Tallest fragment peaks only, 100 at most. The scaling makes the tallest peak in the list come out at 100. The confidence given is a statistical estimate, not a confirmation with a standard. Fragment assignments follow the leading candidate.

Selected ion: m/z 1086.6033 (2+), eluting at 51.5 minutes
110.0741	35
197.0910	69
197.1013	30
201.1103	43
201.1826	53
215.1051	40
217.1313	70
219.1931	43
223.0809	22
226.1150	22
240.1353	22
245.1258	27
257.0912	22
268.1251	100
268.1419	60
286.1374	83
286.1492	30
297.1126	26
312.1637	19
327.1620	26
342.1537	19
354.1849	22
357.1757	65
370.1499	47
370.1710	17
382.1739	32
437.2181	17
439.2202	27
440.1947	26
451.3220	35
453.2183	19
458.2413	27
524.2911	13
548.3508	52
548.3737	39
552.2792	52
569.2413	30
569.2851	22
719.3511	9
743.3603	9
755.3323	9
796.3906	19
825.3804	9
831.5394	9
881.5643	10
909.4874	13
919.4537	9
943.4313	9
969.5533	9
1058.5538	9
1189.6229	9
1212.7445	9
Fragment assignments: 451.3220 is y_1, 548.3737 is y_2, 1212.7445 is y_8, 215.1051 is b_2, 286.1374 is b_3, 357.1757 is b_4, 197.0910 is b_2-18, 268.1251 is b_3-18, 110.0741 is Imm-H
Candidate: [Acetyl]-ATAATEEPFPFHGLLPK[iTRAQ8plex]
Confidence in the match: 0.90
Alternative assignments: none found
Mods: acetylation on the N-terminus and an iTRAQ 8-plex tag on K17; Molecular formula: C95[13C]7H154N23[15N]O28; Mass error: +16.1 ppm; Explained intensity: 31%; Bond coverage: 6 of 16; Protein match: Tripeptidyl-peptidase 2 (Tpp2, Q64560); Organism: Rattus norvegicus

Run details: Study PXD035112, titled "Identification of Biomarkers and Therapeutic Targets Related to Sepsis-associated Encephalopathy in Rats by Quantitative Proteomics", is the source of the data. The biological material was derived from Rattus norvegicus. Experimental condition: strain: Sprague-Dawley; material: whole brain tissue; time: 24 h after surgery; mixed groups: cecal ligation and puncture sepsis and sham surgery. The sample was digested using trypsin. The instrument used was TripleTOF 5600.